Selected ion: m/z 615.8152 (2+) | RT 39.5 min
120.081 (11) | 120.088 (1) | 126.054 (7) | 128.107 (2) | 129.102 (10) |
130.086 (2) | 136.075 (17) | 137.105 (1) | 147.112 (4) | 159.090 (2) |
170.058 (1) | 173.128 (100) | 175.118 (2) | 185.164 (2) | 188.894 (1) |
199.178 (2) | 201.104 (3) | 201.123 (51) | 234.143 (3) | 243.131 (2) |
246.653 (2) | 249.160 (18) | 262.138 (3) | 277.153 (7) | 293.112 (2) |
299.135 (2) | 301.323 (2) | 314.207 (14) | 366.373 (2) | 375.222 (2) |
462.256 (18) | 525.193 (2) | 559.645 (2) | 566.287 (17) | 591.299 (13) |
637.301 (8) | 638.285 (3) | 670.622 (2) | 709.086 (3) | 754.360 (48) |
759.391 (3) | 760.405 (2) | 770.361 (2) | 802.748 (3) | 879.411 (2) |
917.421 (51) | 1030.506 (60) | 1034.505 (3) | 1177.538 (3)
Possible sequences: {"SILYYESLN(deam)K": "99%"}
Formula: C57H87N11O19
Observed mass: 1229.616 Da
Residues whose order the peaks leave open: S1-I2
Assigned peaks: {"y_1": 147.112, "y_2": 262.138, "y_3": 375.222, "y_4": 462.256, "y_5": 591.299, "y_6": 754.360, "y_7": 917.421, "y_8": 1030.506, "b_2": 201.123, "b_3": 314.207, "y_1-H2O": 129.102, "y_1-NH3": 130.086, "a_2": 173.128, "internal LY-CO": 249.160, "internal LY": 277.153, "internal YE": 293.112, "Y immonium": 136.075}

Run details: The sample was prepared from Homo sapiens. Enzyme used for proteolysis: trypsin. Frag. method: HCD.